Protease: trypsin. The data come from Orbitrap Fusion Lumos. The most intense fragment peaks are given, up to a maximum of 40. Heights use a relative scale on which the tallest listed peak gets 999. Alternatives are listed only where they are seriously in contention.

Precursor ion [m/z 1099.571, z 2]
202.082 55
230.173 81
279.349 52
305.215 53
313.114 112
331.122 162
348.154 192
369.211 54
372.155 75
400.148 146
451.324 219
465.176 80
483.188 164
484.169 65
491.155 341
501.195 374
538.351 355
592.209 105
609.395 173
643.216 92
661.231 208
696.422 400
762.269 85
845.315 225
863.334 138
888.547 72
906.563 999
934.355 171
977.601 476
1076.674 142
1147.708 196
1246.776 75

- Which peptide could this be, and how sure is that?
  (ac)-SSNC(cam)TSTTAVAVAPLSASK(tmtpro)
Posterior probability: 99%
Other possibilities: none in contention

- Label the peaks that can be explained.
  - internal SN, 202.08
- intact tag, 305.22
- b3-H2O, 313.11
- b3, 331.12
- y1, 451.32
- b4, 491.16
- y2, 538.35
- b5, 592.21
- y3, 609.40
- b6-H2O, 661.23
- y4, 696.42
- b7-H2O, 762.27
- b8-H2O, 863.33
- y6-H2O, 888.55
- y6, 906.56
- b9-H2O, 934.36
- y7, 977.60
- y8, 1076.67
- y9, 1147.71
- y10, 1246.78

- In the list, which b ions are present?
  b3, b4 and b5.

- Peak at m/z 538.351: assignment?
  The ion y2 accounts for m/z 538.351: the last 2 residues (SK), charge 1+.

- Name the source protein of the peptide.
  Phosphatidylinositol 5-phosphate 4-kinase type-2 beta (Pip4k2b, Q80XI4), residues 2 to 20.